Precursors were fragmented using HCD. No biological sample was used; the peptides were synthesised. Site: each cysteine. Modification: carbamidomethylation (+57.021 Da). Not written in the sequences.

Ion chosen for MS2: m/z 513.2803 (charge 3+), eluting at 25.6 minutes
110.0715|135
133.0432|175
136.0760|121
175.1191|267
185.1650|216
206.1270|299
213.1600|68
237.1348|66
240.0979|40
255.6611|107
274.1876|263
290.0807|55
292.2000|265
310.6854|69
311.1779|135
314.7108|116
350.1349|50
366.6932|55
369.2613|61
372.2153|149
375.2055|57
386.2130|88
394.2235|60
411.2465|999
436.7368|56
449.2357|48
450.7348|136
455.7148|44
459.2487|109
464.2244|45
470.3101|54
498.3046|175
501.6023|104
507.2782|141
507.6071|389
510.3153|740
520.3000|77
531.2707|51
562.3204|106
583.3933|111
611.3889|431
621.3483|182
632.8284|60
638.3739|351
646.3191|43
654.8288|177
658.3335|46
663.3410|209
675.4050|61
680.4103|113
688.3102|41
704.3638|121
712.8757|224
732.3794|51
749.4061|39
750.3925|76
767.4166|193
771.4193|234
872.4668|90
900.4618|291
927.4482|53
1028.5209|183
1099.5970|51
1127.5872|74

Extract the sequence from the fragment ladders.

The neutral mass of the precursor (m/z 513.2803, 3+) is 1536.819 Da.

From a start of water plus a proton (19.018), the y ions read from the C-terminal end:
y1 175.1191: +156.1013 = R
y2 274.1876: +99.0685 = V
y3 411.2465: +137.0589 = H
y4 510.3153: +99.0688 = V
y5 638.3739: +128.0586 = Q
y6 767.4166: +129.0427 = E
y7 927.4482: +160.0316 = C(+57.02)
Subtracting the last y ion from MH+: 610.38 = a gap, not read here

b series, read from the N-terminus, starting from a proton (1.007):
b2 213.1600: +212.1527 = a gap that fits L/I + V (order open)
b3 369.2613: +156.1013 = R
b4 498.3046: +129.0433 = E
b5 611.3889: +113.0843 = L/I
b6 771.4193: +160.0304 = C(+57.02)
b7 900.4618: +129.0425 = E
b8 1028.5209: +128.0591 = Q
b9 1127.5872: +99.0663 = V
Going from the last b ion to the whole peptide (MH+ minus water): 392.23 = a gap, not read here

Sequence with mass gaps: <gap 212.1527>RELCEQVHVR. Mass does not tell L from I, so L stands for either.

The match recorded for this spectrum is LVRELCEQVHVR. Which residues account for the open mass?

212.1527 Da is LV, whose residues add up to 212.152.
The peptide's calculated mass is 1536.819 Da.

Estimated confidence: confident
Explained peaks:
ion	m/z
y1 +R	175.1191
y2 +V	274.1876
y3 +H	411.2465
y3^2	206.1270
y4 +V	510.3153
y4^2	255.6611
y5 +Q	638.3739
y6 +E	767.4166
y7 +C	927.4482
y7^2	464.2244
y10^2 +REL	663.3410
y11^2 +V	712.8757
b2 +LV	213.1600
b3 +R	369.2613
b4 +E	498.3046
b5 +L	611.3889
b6 +C	771.4193
b6^2	386.2130
b7 +E	900.4618
b7^2	450.7348
b8 +Q	1028.5209
b9 +V	1127.5872
b10^2 +H	632.8284
y3-17	394.2235
y5-17	621.3483
y5-17^2	311.1779
y6-18	749.4061
y6-17	750.3925
y6-18^2	375.2055
y7-17^2	455.7148
y10-17^2	654.8288
y11-17^2	704.3638
a2	185.1650
a4	470.3101
a5	583.3933
a7	872.4668
a9	1099.5970
parent-18^3	507.2782
parent-17^3	507.6071
int(VH)	237.1348
int(CE)	290.0807
immonium H	110.0715
immonium C(cam)	133.0432